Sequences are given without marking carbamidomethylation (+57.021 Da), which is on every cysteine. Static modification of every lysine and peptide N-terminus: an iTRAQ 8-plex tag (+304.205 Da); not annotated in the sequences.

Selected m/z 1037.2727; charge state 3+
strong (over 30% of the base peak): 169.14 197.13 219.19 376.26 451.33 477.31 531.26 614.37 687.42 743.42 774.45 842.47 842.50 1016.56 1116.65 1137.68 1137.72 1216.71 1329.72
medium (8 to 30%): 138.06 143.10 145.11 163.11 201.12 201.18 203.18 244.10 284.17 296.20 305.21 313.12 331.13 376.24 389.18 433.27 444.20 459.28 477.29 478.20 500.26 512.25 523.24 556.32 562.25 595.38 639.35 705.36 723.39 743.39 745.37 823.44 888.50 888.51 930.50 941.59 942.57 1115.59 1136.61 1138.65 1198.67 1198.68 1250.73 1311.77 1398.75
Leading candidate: ATPLSNQVTISLSNELPVVVEYK - 0.90
Elemental formula: C126[13C]14H233N33[15N]2O43
Monoisotopic mass: 3108.7532 Da
Precursor mass error: +13.8 ppm
Explained intensity: 34%
Cleavages seen: 10 of 22
Taxon: Arachis hypogaea
Measured neutral mass: 3108.796 Da
Peak labels:
- 451.33: y1
- 743.42: y3
- 842.50: y4
- 1137.68: y7
- 477.31: b2
- 687.42: b4
- 774.45: b5
- 888.51: b6
- 1016.56: b7
- 1216.71: b9
- 459.28: b2-H2O
- 1198.67: b9-H2O
- 1311.77: b10-H2O
- 639.35: internal PLSNQV
- 305.21: cleaved tag

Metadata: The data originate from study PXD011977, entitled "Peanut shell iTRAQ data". Sample from Arachis hypogaea. Experimental condition: run type: fraction series; material: shell; extract: high-pH reversed-phase peptide fraction; itraq channels: mixed treatment conditions. The protein sample was treated with trypsin for digestion. Instrument used: TripleTOF 5600.